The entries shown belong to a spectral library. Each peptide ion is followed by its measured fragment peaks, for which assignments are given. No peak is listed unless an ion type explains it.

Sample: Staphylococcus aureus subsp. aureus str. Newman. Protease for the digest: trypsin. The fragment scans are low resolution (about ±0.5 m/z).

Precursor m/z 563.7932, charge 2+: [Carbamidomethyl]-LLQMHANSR
256.2  37 "a2" / 262.2  2 "y2" / 284.3  14 "b2" / 376.3  7 "y3" / 412.3  13 "b3" /
413.5  28 "y7-H2O²⁺" / 422.3  8 "y7²⁺" / 447.3  26 "y4" / 478.8  21 "y8²⁺" / 554.6  60 "prec-H2O²⁺" /
584.4  36 "y5" / 652.5  5 "a5" / 680.4  11 "b5" / 681.5  4 "b5 M+1" / 715.4  44 "y6" /
716.4  6 "y6 M+1" / 826.5  9 "y7-NH3" / 827.5  3 "y7-NH3 M+1" / 843.5  100 "y7" / 844.6  11 "y7 M+1" /
865.6  4 "b7" / 956.6  6 "y8"
Assignment confidence: high